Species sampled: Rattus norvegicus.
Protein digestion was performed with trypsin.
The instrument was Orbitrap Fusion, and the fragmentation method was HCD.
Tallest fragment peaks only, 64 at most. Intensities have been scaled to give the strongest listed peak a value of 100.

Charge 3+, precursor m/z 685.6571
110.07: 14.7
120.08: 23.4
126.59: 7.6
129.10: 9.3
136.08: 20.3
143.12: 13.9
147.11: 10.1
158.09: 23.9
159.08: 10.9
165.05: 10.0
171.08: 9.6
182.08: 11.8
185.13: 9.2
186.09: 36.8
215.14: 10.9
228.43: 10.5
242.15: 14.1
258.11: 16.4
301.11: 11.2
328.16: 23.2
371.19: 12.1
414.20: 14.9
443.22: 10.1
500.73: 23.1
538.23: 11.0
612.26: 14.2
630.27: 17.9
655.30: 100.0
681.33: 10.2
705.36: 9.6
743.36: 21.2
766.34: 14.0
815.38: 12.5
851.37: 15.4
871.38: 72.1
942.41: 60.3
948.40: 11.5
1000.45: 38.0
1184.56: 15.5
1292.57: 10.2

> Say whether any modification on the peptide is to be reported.
No.

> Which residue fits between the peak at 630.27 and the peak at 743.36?
A residue mass of 113.08, that of leucine or isoleucine (L/I), matches the observed gap of 113.09.

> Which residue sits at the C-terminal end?
Valine, symbol V.

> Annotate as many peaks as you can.
443.22 y4
655.30 y6 +PD
328.16 y6^2
871.38 y8 +SE
942.41 y9 +A
186.09 b2 +NA
301.11 b3 +D
414.20 b4 +L
630.27 b6 +SE
743.36 b7 +L
1000.45 b9 +QE
1184.56 b11 +IA
766.34 y7-18
612.26 b6-18
158.09 a2
159.08 int AS
185.13 int IA
242.15 int LQ
258.11 int QE
371.19 int ELQ
110.07 Imm-H

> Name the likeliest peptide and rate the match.
1. NADLSELQEIASEPDSTHV | 99%